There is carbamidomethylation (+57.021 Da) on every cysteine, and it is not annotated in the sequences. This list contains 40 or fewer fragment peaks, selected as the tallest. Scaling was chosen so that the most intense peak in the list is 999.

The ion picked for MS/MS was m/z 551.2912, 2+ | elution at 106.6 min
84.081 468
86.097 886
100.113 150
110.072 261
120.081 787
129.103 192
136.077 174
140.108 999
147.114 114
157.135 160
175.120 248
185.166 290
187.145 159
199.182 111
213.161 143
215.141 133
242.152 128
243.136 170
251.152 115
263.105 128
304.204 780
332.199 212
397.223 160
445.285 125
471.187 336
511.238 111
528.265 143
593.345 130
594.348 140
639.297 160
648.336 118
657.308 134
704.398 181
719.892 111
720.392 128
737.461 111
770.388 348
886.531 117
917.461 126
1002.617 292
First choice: K(prop)FLEMHQL
ID confidence: good, 90%
Elemental formula: C51H80N12O13S; Precursor mass error: -0.9 ppm; Intensity explained: 48%; Source protein: Phosphoserine aminotransferase (PSAT1, Q9Y617); Position in protein: 363-370; Taxon: Homo sapiens; Precursor neutral mass: 1100.568 Da
Interpreted peaks: 86.097 = L/I immonium; 110.072 = H immonium; 120.081 = F immonium; 157.135 = a1; 242.152 = y2-H2O; 243.136 = y2-NH3; 304.204 = a2; 332.199 = b2; 397.223 = y3; 445.285 = b3; 511.238 = y4-NH3; 528.265 = y4; 639.297 = y5-H2O; 657.308 = y5; 770.388 = y6; 917.461 = y7

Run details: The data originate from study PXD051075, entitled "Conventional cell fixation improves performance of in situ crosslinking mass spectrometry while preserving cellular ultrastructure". The study's record names Escherichia coli and Homo sapiens. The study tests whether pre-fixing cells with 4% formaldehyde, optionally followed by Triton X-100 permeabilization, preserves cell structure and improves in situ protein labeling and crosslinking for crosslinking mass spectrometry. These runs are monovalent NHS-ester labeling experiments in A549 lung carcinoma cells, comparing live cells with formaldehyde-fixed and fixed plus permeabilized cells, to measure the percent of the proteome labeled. Conditions of this sample: strain: A549; material: cells; treatment: 4% formaldehyde fixation; dose: 1 mM labeling reagent; time: 30 min labeling; medium: Ham's F-12K with 10% FBS. The digesting enzyme was trypsin. Fragmentation by HCD; spectra measured on Orbitrap Eclipse.